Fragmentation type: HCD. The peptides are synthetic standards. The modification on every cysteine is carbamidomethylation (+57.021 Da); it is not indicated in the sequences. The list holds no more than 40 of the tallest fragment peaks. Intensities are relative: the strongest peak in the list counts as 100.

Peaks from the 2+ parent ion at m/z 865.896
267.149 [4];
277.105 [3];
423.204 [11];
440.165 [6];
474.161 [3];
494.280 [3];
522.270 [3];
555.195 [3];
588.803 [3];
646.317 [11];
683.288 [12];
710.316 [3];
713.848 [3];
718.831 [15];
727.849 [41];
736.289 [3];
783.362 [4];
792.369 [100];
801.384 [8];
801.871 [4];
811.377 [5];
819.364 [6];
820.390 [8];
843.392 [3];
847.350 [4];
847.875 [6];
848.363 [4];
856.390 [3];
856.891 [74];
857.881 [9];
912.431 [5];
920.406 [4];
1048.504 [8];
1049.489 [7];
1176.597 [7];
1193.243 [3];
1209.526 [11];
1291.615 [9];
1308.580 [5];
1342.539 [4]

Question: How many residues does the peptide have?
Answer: Its length is 13 residues.

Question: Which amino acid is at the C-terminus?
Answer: Residue: glutamate (E).

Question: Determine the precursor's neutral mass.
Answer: Using (m/z − 1.00728) × 2, the mass is 1729.777 Da.

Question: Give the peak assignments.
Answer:
  267.149 a2
  277.105 y2
  423.204 b3
  440.165 y3
  522.270 b4
  555.195 y4
  588.803 b9++
  646.317 b10++
  683.288 y5
  710.316 y11-NH3++
  718.831 y11++
  727.849 b11++
  783.362 b12-H2O++
  792.369 b12++
  811.377 y6
  819.364 b6
  856.891 prec-H2O++
  912.431 y7
  920.406 b7
  1048.504 b8
  1049.489 y8
  1176.597 b9
  1209.526 y9
  1291.615 b10
  1308.580 y10

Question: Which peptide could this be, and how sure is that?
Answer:
  FFQVCHTKKDYEE, 99%

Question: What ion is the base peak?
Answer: What appears at m/z 792.369 is b12++, namely the first 12 residues (FFQVCHTKKDYE), charge 2+.